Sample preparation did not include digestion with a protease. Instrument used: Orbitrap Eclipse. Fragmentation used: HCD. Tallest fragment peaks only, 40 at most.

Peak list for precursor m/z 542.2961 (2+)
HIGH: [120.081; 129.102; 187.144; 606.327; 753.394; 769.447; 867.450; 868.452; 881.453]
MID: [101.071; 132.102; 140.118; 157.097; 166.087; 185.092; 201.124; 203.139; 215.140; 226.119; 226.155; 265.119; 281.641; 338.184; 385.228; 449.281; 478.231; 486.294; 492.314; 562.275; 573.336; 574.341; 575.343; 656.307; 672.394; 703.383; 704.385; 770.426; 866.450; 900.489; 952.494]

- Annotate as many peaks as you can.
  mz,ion
132.10,y1
203.14,y2
226.16,b2
606.33,b6
753.39,b7
881.45,b8
952.49,b9
478.23,internal-PPPDA
656.31,internal-PPDAFQ
101.07,Q immonium
120.08,F immonium

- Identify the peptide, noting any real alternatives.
  KPPPDAFQAL
Match confidence: 99%
Probable second peptide in the scan: SPMPPSEVKL, 2+, precursor 542.79. Ions: b2 185.09, y5 575.34, y6 672.39, y7 769.45, y8 900.49